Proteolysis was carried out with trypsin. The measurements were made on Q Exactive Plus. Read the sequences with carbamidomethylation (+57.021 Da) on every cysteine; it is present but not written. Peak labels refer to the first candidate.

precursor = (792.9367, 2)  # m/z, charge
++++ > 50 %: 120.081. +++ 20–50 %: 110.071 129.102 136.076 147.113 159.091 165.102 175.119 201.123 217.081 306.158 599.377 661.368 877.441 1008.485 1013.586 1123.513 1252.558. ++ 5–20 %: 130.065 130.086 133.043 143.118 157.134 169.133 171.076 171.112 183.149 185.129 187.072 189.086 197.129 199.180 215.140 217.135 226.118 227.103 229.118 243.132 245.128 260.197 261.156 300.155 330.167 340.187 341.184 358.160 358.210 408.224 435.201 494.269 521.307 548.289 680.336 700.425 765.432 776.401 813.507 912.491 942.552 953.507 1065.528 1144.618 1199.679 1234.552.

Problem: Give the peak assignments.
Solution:
| m/z | ion |
|---|---|
| 129.102 | y1-H2O+ |
| 130.086 | y1-NH3+ |
| 147.113 | y1+ |
| 157.134 | a2+ |
| 159.091 | imm. W |
| 185.129 | b2+ |
| 260.197 | y2+ |
| 340.187 | int PEL |
| 599.377 | y5+ |
| 700.425 | y6+ |
| 813.507 | y7+ |
| 942.552 | y8+ |
| 1013.586 | y9+ |
| 1065.528 | b10-H2O+ |

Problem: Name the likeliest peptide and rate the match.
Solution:
1. ALSNWAELTPELLK (confidence 99%)

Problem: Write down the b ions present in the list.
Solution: b2.

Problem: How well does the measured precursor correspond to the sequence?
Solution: The calculated m/z is 792.9352, so the error is +1.9 ppm.

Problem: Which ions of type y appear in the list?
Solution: y1, y2, y5, y6, y7, y8 and y9.

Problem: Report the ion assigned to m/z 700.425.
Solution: That's y6+ at m/z 700.425, in other words the last 6 residues (TPELLK), charge 1+.